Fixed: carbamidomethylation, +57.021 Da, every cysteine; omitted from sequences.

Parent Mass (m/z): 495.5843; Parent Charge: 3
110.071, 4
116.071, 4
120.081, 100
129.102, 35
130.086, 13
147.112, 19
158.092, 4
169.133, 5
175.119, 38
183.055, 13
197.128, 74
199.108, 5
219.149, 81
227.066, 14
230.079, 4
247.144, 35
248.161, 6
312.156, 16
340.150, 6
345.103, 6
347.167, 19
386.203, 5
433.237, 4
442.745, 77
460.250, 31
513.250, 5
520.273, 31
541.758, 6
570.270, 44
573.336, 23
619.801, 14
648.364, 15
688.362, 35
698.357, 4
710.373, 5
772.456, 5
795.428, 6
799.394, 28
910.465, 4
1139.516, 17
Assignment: VFVGGDDFKSGQTK (near certain)
PTMs: none
Molecular formula: C66H101N17O22
Monoisotopic mass: 1483.7307 Da
Error: +0.2 ppm
Matched intensity: 56%
Bonds covered: 11 of 13
Protein match: Inositol-3-phosphate synthase 1 (ISYNA1, Q9NPH2)
Location: 297-310
Species: Homo sapiens
Neutral mass: 1483.731 Da
Fragment ions: 120.081 immonium F | 219.149 a2 | 570.270 y11 2+ | 129.102 y1-H2O | 247.144 b2 | 460.250 b5 | 520.273 y5 | 147.112 y1 | 1139.516 y11 | 648.364 y6 | 619.801 y12 2+ | 130.086 y1-NH3 | 248.161 y2 | 345.103 int. GGDD | 795.428 y7 | 541.758 y10 2+ | 513.250 y9 2+ | 230.079 int. GGD | 433.237 y4 | 910.465 y8 | 116.071 y2-NH3 2+

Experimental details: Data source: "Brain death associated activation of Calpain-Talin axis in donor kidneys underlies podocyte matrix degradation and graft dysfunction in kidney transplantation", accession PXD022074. The sample was taken from Homo sapiens. Experimental condition: run type: fraction series; material: kidney cortex biopsy, pooled; fraction: gel slice 12. The enzyme used for digestion was trypsin. MS used: Q Exactive HF.